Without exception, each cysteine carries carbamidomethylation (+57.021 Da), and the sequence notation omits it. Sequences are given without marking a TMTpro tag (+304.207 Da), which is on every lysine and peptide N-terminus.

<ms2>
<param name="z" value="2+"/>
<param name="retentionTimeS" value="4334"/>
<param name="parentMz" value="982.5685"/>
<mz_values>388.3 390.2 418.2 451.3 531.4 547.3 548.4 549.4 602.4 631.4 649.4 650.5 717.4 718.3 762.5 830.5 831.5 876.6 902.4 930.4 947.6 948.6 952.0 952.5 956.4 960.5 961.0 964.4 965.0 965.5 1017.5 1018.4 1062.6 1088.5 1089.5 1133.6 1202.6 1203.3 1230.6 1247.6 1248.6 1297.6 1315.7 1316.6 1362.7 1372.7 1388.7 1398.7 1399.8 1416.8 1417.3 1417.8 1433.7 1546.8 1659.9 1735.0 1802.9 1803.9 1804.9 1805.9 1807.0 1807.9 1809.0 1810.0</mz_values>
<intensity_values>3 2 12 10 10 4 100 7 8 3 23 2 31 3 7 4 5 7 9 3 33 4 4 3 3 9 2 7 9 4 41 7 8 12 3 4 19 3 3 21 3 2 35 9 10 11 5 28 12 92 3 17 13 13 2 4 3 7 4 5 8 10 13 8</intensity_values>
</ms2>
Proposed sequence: LLADNADANLTPK - secure
Mods: only the fixed ones
Elemental formula: C74[13C]14H148N18[15N]4O27
Monoisotopic mass: 1963.1235 Da
Precursor error: -0.6 ppm
Backbone bonds with an ion: 12 of 12
Protein: Circadian input-output histidine kinase CikA (KY5_5876, A0A291QHD3)
Protein positions: 1386-1398
Species: Streptomyces formicae
Labelled peaks: 451.3 y(1) +K; 548.4 y(2) +P; 649.4 y(3) +T; 762.5 y(4) +L; 876.6 y(5) +N; 947.6 y(6) +A; 1062.6 y(7) +D; 1133.6 y(8) +A; 1247.6 y(9) +N; 1362.7 y(10) +D; 1433.7 y(11) +A; 1546.8 y(12) +L; 418.2 b(1) +L; 531.4 b(2) +L; 602.4 b(3) +A; 717.4 b(4) +D; 831.5 b(5) +N; 902.4 b(6) +A; 1017.5 b(7) +D; 1088.5 b(8) +A; 1202.6 b(9) +N; 1315.7 b(10) +L; 1416.8 b(11) +T; 631.4 y(3)-H2O; 1230.6 y(9)-NH3; 1297.6 b(10)-H2O; 1398.7 b(11)-H2O; 390.2 a(1); 1388.7 a(11); 549.4 y(2) 13C; 650.5 y(3) 13C; 718.3 b(4) 13C; 948.6 y(6) 13C; 1018.4 b(7) 13C; 1089.5 b(8) 13C; 1248.6 y(9) 13C; 1316.6 b(10) 13C

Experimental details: Sample from Streptomyces formicae. Sample conditions: material: whole-cell biomass; medium: SFM agar; time: 5 days growth. The proteins had been digested by trypsin. Peptides were fragmented with CID and the spectra were recorded on Orbitrap Eclipse. Fragment tolerance: 0.5 m/z.